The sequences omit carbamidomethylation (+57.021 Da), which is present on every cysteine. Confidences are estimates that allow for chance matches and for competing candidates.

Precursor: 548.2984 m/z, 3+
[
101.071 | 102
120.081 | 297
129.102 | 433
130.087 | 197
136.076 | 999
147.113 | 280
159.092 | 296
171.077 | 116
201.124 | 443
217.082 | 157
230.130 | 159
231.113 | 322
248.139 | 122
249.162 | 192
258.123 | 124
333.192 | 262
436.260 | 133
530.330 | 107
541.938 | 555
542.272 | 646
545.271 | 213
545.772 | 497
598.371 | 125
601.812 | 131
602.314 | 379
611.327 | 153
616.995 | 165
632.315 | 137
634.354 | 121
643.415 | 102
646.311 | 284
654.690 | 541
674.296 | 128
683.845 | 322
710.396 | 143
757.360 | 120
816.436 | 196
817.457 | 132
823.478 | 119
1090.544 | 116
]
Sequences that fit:
- VNGVDTKLPVMLDGGK, 60%
- another sequence or form, 40%
Marked peaks: {"147.113": "y1", "816.436": "y8", "634.354": "b12++", "129.102": "y1-H2O", "130.087": "y1-NH3"}

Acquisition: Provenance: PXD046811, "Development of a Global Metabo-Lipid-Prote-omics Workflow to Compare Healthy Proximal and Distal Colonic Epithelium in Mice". The sample comes from Mus musculus. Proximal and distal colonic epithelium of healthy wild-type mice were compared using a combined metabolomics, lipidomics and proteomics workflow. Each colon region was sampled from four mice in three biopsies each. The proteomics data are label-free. The protease used was trypsin. Note that the data were acquired on Q Exactive HF-X with HCD fragmentation.